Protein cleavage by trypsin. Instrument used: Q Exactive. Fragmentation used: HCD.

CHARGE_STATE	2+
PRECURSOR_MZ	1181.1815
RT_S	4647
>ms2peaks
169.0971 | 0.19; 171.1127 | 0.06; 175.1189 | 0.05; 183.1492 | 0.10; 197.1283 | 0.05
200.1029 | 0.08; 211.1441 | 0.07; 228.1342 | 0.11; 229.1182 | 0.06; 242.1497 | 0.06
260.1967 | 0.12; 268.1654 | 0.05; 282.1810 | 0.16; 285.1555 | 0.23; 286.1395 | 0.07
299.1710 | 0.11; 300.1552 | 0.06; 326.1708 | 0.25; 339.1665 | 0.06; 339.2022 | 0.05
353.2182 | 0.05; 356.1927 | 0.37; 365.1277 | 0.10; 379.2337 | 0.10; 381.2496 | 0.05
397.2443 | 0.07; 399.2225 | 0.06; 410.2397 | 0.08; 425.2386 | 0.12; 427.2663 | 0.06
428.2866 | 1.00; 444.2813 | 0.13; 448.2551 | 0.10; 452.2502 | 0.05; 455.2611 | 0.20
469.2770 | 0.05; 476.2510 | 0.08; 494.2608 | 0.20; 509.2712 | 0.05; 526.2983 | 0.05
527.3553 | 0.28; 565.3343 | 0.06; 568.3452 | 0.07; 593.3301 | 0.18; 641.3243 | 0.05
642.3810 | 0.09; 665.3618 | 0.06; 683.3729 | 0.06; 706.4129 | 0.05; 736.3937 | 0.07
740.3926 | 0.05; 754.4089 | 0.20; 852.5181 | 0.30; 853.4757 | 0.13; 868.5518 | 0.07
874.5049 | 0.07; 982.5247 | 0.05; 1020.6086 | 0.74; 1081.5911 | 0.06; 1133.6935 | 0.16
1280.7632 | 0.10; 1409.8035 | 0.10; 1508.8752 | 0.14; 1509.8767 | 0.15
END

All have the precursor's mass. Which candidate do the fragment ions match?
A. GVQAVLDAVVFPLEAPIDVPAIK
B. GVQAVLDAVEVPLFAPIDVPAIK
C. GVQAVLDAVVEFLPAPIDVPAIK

Option C.

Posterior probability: 0.99
Annotation:
y2 260.20
y4 428.29
y5 527.36
y6 642.38
y8 852.52
y10 1020.61
y11 1133.69
y12 1280.76
y13 1409.80
y14 1508.88
b3 285.16
b4 356.19
b5 455.26
b6 568.35
b7 683.37
b8 754.41
b9 853.48
b11 1081.59
b4-NH3 339.17
b7-H2O 665.36
b8-H2O 736.39
a5 427.27
internal PA 169.10
internal AV 171.11
internal LP-CO 183.15
internal VP 197.13
internal QA 200.10
internal LP 211.14
internal VQ 228.13
internal LD 229.12
internal VPA 268.17
internal LPA 282.18
internal DAV 286.14
internal VQA 299.17
internal LDA 300.16
internal PID 326.17
internal LPAP 379.23
internal VPAI 381.25
internal AVLD 399.22
internal PIDV 425.24
internal PAPID 494.26
internal PAPIDV 593.33
y14 M+1 1509.88